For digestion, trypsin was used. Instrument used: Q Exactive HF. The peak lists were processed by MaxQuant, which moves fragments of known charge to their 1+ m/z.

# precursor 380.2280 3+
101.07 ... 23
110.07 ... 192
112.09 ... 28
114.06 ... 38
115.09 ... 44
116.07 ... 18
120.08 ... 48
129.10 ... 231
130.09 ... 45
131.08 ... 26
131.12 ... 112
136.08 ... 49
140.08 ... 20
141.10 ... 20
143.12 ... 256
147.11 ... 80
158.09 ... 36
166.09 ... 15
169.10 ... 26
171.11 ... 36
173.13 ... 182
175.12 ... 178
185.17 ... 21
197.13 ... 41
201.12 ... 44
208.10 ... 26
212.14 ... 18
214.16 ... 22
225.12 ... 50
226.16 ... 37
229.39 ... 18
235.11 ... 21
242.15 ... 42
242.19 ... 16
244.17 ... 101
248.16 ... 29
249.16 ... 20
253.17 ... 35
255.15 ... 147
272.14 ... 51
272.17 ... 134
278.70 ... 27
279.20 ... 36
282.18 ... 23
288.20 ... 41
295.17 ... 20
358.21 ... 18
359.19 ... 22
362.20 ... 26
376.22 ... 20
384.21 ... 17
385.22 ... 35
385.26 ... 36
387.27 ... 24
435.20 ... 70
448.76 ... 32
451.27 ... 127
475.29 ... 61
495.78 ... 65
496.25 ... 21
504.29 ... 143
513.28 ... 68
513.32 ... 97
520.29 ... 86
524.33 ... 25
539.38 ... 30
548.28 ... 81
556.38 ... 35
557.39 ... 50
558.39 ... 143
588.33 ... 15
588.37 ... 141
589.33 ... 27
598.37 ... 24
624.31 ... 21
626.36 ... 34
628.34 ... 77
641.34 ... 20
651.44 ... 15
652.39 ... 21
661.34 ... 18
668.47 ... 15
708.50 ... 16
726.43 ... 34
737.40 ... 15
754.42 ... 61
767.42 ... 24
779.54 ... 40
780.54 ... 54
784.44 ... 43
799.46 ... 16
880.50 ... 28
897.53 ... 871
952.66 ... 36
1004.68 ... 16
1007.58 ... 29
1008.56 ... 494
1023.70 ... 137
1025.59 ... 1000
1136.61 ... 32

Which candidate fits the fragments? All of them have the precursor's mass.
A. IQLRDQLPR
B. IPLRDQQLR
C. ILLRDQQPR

It is A, IQLRDQLPR. How many b and y ions match? 11 for A, 3 for B and 3 for C.

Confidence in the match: very high
Assigned peaks: y8 = 1025.59 | y7 = 897.53 | y8-NH3 = 1008.56 | y1 = 175.12 | y2-NH3 = 255.15 | y8-H2O 2+ = 504.29 | y2 = 272.17 | y4 = 513.32 | y5 = 628.34 | QLRD internal = 513.28 | b6 = 754.42 | RD internal = 272.14 | b2-NH3 = 225.12 | y6 = 784.44 | b2 = 242.15 | y1-NH3 = 158.09 | y3 = 385.26 | LRD internal = 385.22 | b5 = 626.36 | a6 = 726.43 | y8-H2O = 1007.58 | immonium R-NH3 = 112.09 | y7-NH3 = 880.50 | a5 = 598.37 | y6-NH3 = 767.42 | immonium Q = 101.07 | a2 = 214.16 | y6-NH3 2+ = 384.21 | b6-NH3 = 737.40